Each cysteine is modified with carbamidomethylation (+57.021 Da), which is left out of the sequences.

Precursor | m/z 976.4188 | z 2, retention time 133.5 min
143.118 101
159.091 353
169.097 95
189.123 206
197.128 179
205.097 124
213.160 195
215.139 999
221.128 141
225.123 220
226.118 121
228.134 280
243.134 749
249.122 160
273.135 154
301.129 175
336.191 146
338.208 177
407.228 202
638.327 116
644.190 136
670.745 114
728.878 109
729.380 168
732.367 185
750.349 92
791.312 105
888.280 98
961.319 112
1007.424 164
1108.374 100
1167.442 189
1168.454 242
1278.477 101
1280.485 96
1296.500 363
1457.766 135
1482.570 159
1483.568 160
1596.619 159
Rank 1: ELLNWECCDHASTFGL
Confidence in the match: near certain
Chemical formula: C84H122N22O28S2; Precursor mass error: -0.5 ppm; Explained intensity: 67%; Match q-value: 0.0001; Source protein: Nucleoside diphosphate kinase (NME4, A0A671W9T0); Position in protein: 178-193; Organism: Sparus aurata; Neutral mass: 1950.823 Da; Order taken from the database: E1-L2, E6-C7, C8-D9, H10-T13, G15-L16
What each peak is:
- immonium W, 159.091
- y2, 189.123
- internal FG, 205.097
- a2, 215.139
- internal TF-CO, 221.128
- b2-H2O, 225.123
- internal LN, 228.134
- b2, 243.134
- internal TF, 249.122
- internal NW-CO, 273.135
- internal NW, 301.129
- y3, 336.191
- b3-H2O, 338.208
- b5-H2O, 638.327
- y7, 732.367
- y9, 1007.424
- y11-H2O, 1278.477
- y11, 1296.500
- y12, 1482.570
- y12+i, 1483.568
- y13, 1596.619

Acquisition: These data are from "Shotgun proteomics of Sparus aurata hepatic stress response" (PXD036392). The sample derives from Sparus aurata. Peptides were generated by digestion with trypsin. The experiment used Q Exactive as its mass spectrometer.